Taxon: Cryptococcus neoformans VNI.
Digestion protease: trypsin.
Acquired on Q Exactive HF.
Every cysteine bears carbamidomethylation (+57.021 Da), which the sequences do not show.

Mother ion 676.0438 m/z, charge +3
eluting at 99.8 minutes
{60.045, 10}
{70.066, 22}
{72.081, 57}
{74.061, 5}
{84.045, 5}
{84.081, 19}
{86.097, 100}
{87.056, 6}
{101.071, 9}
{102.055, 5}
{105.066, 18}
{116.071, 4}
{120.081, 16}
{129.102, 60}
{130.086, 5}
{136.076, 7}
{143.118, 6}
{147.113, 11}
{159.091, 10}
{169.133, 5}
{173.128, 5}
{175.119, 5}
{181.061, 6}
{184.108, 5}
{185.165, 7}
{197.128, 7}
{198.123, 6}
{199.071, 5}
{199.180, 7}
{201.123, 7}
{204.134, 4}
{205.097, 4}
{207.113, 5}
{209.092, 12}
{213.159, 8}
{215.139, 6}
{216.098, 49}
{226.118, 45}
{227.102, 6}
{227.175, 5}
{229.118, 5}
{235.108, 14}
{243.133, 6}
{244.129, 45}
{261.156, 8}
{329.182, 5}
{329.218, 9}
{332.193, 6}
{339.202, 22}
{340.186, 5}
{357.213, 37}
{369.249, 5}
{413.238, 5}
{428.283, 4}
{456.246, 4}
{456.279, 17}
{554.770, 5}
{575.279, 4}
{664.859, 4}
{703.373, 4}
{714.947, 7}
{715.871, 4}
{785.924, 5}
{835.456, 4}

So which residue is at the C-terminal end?
K (lysine).

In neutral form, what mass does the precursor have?
First m/z − 1.00728, then × 3: 2025.110 Da.

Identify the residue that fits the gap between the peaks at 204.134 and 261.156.
Spacing 57.022 -> glycine (G), residue mass 57.021.

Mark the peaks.
- 147.113: y1 +K
- 74.061: y1++
- 204.134: y2 +G
- 261.156: y3 +G
- 332.193: y4 +A
- 575.279: y6 +NE
- 703.373: y7 +K
- 664.859: y13++
- 785.924: y15++ +EI
- 835.456: y16++ +V
- 244.129: b2 +DK
- 357.213: b3 +L
- 456.279: b4 +V
- 129.102: y1-H2O
- 130.086: y1-NH3
- 226.118: b2-H2O
- 227.102: b2-NH3
- 339.202: b3-H2O
- 340.186: b3-NH3
- 329.218: a3
- 428.283: a4
- 185.165: int. LV-CO
- 201.123: int. VE-CO
- 213.159: int. LV
- 215.139: int. EI-CO
- 229.118: int. VE
- 243.133: int. EI
- 413.238: int. VEIA
- 456.246: int. QVLD
- 72.081: imm(V)
- 84.045: imm(E-H2O)
- 84.081: imm(K-NH3)
- 86.097: imm(L/I)
- 87.056: imm(N)
- 101.071: imm(Q)
- 102.055: imm(E)

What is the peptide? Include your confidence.
  DKLVEIAVQVLDKNEAGGK: 0.99

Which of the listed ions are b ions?
b2, b3 and b4.

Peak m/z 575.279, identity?
The signal at m/z 575.279 corresponds to y6, namely the last 6 residues (NEAGGK), charge 1+.